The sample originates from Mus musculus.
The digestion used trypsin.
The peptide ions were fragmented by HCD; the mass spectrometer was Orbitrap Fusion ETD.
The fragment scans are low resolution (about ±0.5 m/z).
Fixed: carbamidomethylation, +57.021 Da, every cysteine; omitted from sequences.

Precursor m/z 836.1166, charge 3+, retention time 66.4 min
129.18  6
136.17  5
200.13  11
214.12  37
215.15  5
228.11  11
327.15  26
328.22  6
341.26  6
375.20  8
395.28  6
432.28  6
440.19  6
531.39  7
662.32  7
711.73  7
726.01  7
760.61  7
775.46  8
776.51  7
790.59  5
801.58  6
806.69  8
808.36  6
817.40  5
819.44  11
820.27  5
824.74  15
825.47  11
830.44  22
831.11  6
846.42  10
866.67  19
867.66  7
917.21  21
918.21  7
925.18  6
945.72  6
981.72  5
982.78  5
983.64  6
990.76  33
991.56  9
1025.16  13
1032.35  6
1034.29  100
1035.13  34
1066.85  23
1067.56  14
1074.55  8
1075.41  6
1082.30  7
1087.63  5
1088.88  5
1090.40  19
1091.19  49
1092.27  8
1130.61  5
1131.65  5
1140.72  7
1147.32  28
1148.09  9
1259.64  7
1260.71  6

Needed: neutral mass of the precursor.
2505.328 Da = 3 × (m/z − 1.00728).

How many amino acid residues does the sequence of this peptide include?
The peptide has 23 residues.

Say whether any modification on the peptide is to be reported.
No, none.

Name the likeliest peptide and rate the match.
VNLLSFTGSTQVGKEVALMVQER [0.99]

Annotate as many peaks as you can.
b2 = 214.12 | b3 = 327.15 | y3 = 432.28 | b4 = 440.19 | y4 = 531.39 | y5 = 662.32 | b7 or y6 = 775.46 | precursor-H2O+++ = 830.44 | b16++ = 831.11 | y7 = 846.42 | y16++ or b17++ = 866.67 | y17++ = 917.21 | y18++ = 990.76 | y19-H2O++ = 1025.16 | y19++ = 1034.29 | y9 = 1074.55 | y9 iso1 = 1075.41 | y20++ = 1090.40 | b11-H2O = 1130.61 | y21++ = 1147.32 | y11 = 1259.64 | y11 iso1 = 1260.71